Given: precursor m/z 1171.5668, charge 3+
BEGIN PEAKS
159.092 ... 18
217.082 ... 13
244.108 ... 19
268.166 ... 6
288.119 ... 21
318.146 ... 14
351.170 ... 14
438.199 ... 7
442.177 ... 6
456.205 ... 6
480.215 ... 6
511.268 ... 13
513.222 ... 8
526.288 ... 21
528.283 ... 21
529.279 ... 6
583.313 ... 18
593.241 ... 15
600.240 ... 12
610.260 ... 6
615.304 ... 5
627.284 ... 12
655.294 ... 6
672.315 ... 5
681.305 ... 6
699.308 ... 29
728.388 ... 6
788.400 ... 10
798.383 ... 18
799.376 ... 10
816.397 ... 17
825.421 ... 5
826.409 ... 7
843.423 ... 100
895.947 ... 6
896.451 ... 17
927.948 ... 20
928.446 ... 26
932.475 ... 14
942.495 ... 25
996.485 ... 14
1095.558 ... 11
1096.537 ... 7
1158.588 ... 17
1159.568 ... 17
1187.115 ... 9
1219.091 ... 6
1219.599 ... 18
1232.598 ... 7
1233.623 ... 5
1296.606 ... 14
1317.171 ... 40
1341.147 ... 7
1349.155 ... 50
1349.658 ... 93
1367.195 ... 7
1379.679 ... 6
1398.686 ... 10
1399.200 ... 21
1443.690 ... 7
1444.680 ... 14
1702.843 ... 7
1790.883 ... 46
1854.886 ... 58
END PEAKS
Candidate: GWSEASVVPYGPLSLDPGASVFHYGQALFEGM[+15.9949]K (90%)
Modified residues: oxidation on M32; Chemical formula: C162H234N38O48S; Precursor mass error: +0.8 ppm; From protein: branched-chain-amino-acid transaminase (B9G79_13015, A0A1Z3NAC8); Location: 41-73; Protein's organism: Bdellovibrio bacteriovorus; Neutral mass: 3511.679 Da
Identified fragments:
- y25^2 isotope, 1349.66
- y17, 1854.89
- y25^2, 1349.16
- y17-CH4SO, 1790.88
- b7-H2O, 699.31
- y17^2 isotope, 928.45
- y26^2 isotope, 1399.20
- int(PLSLD), 526.29
- int(SEA), 288.12
- int(PYGPL), 528.28
- y17^2, 927.95
- b2, 244.11
- W immonium, 159.09
- b8-H2O, 798.38
- b8, 816.40
- y3, 351.17
- int(PYG), 318.15
- y9, 996.49
- y11, 1296.61
- b6-H2O, 600.24
- y5, 627.28
- y26^2, 1398.69
- a8, 788.40
- y12, 1443.69
- y5-NH3, 610.26
- b4-H2O, 442.18
- y4, 480.22
- int(GPL), 268.17
- y12-CH4SO, 1379.68
- y17-CH4SO^2, 895.95
- y23^2, 1219.09

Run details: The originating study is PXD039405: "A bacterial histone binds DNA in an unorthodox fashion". Recorded for this sample: organism: Bdellovibrio bacteriovorus; material: cells; extract: whole cell extract; method: Q Exactive, HCD, 120 min gradient. Digestion enzyme: trypsin. Fragmented using HCD.